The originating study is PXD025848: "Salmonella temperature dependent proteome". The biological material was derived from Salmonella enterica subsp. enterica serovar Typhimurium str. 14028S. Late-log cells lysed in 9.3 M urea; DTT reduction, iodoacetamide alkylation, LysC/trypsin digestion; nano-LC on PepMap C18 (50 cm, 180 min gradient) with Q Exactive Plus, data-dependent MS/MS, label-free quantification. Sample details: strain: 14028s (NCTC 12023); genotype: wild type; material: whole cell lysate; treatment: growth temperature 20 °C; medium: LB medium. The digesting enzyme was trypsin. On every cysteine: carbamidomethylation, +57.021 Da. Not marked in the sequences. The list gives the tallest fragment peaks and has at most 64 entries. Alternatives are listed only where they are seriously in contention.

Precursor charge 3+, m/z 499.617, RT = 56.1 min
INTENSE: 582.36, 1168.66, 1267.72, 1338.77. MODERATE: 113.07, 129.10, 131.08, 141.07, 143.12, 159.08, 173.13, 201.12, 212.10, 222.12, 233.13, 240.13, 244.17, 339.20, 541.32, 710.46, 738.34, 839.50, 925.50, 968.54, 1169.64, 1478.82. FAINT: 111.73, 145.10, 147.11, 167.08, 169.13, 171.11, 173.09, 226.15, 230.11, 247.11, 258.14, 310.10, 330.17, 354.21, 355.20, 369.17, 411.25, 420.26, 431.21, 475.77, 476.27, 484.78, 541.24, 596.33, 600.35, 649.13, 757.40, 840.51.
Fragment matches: [(147.11, "y(1) +K"), (244.17, "y(2) +P"), (582.36, "y(5) +PLQ"), (710.46, "y(6) +K"), (839.50, "y(7) +E"), (420.26, "y(7)++"), (968.54, "y(8) +E"), (484.78, "y(8)++"), (541.32, "y(9)++ +L"), (1168.66, "y(10) +S"), (1267.72, "y(11) +V"), (1338.77, "y(12) +A"), (159.08, "b(2) +GT"), (230.11, "b(3) +A"), (129.10, "y(1)-H2O"), (226.15, "y(2)-H2O"), (354.21, "y(3)-H2O"), (355.20, "y(3)-NH3"), (411.25, "y(7)-H2O++"), (475.77, "y(8)-H2O++"), (476.27, "y(8)-NH3++"), (141.07, "b(2)-H2O"), (212.10, "b(3)-H2O"), (131.08, "a(2)"), (143.12, "AV-CO internal"), (145.10, "TA-CO internal"), (171.11, "AV internal"), (173.09, "TA internal"), (173.13, "SL-CO internal"), (201.12, "SL internal"), (240.13, "EK-H2O internal"), (258.14, "EK internal"), (330.17, "SLE internal"), (339.20, "PLQ internal")]
Best candidate: GTAVSLEEKPLQPK - high, 99%
PTMs: none
Share of listed intensity explained: 84%
Cleavages seen: 10 of 13
Precursor neutral mass: 1495.829 Da
Stretches of unproven order: G1-T2, P10-Q12